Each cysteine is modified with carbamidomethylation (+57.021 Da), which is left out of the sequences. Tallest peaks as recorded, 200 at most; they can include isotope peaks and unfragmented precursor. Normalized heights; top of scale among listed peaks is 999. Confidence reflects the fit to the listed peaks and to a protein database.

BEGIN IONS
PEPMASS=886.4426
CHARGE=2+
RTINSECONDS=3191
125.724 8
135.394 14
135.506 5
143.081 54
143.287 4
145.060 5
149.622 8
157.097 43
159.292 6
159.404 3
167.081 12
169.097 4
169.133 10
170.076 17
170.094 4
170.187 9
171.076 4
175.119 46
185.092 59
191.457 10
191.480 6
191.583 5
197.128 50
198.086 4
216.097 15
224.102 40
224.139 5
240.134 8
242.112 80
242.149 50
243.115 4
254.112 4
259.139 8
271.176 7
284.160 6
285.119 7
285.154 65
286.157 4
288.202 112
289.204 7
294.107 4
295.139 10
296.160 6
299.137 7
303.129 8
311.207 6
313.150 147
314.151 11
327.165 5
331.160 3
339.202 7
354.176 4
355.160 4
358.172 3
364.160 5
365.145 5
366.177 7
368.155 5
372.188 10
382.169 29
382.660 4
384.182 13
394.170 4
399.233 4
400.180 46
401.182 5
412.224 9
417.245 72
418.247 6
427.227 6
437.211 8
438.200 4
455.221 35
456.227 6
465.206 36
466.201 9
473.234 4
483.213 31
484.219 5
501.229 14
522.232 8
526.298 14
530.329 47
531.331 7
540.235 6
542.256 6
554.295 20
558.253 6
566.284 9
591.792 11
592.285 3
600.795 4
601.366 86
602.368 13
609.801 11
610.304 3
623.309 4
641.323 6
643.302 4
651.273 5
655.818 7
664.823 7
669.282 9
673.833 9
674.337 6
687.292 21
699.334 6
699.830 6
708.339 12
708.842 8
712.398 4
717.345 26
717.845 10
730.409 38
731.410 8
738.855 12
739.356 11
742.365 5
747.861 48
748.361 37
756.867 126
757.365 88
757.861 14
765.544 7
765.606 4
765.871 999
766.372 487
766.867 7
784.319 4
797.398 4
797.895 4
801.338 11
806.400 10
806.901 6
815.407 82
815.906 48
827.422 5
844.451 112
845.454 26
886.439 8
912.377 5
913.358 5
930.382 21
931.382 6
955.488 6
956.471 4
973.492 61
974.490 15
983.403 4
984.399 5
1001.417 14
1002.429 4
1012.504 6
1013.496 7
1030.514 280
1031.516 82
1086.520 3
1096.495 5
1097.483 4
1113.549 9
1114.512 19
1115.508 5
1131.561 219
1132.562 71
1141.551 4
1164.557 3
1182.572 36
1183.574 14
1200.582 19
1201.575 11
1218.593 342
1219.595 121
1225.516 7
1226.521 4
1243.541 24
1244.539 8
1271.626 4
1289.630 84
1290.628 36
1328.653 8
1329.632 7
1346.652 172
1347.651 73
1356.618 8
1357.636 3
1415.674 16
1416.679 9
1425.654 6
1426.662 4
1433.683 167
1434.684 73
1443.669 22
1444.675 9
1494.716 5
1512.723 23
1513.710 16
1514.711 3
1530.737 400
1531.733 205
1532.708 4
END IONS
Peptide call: AAVPSGASTGENEALELR, probability 99%
Molecular formula: C73H122N22O29 | Calculated mass: 1770.8748 Da | Backbone bonds with an ion: 16 of 17 | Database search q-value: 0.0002 | Protein's organism: Segatella baroniae | Observed mass: 1770.871 Da | Stretches of unproven order: none
Ion assignments:
143.081	b2
145.060	internal SG
157.097	internal PS-CO
167.081	internal PS-H2O
169.133	internal VP-CO
175.119	y1
185.092	internal PS
197.128	internal VP
198.086	internal SGA-H2O
216.097	internal SGA
224.102	internal PSG-H2O
224.139	b3-H2O
242.112	internal PSG
242.149	b3
243.115	internal PSG 13C
271.176	y2-NH3
284.160	internal VPS
288.202	y2
289.204	y2 13C
303.129	internal SGAS
311.207	a4
313.150	internal PSGA
314.151	internal PSGA 13C
339.202	b4
399.233	y3-H2O
400.180	internal PSGAS
401.182	internal PSGAS 13C
417.245	y3
418.247	y3 13C
501.229	internal PSGAST
526.298	a7
530.329	y4
531.331	y4 13C
554.295	b7
566.284	y10^2
600.795	y11-H2O^2
601.366	y5
602.368	y5 13C
609.801	y11^2
610.304	y11^2 13C
623.309	b8-H2O
641.323	b8
664.823	y13-H2O^2
673.833	y13^2
674.337	y13^2 13C
708.339	y14-H2O^2
708.842	y14-H2O^2 13C
712.398	y6-H2O
717.345	y14^2
717.845	y14^2 13C
730.409	y6
731.410	y6 13C
742.365	b9
756.867	y15-H2O^2
757.365	y15-H2O^2 13C
757.861	y15-H2O^2 13C2
765.871	y15^2
766.372	y15^2 13C
766.867	y15^2 13C2
806.400	y16-H2O^2
806.901	y16-H2O^2 13C
815.407	y16^2
815.906	y16^2 13C
827.422	y7-NH3
844.451	y7
845.454	y7 13C
886.439	precursor^2
955.488	y8-H2O
956.471	y8-NH3
973.492	y8
974.490	y8 13C
1012.504	y9-H2O
1013.496	y9-NH3
1030.514	y9
1031.516	y9 13C
1113.549	y10-H2O
1131.561	y10
1132.562	y10 13C
1200.582	y11-H2O
1201.575	y11-H2O 13C
1218.593	y11
1219.595	y11 13C
1271.626	y12-H2O
1289.630	y12
1290.628	y12 13C
1328.653	y13-H2O
1329.632	y13-NH3
1346.652	y13
1347.651	y13 13C
1415.674	y14-H2O
1416.679	y14-H2O 13C
1433.683	y14
1434.684	y14 13C
1512.723	y15-H2O
1530.737	y15
1531.733	y15 13C

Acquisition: Sample organism: Segatella baroniae B14. Recorded for this sample: strain: B14; material: cells; medium: M2-B. The digesting enzyme was trypsin. Measured on Q Exactive HF (HCD).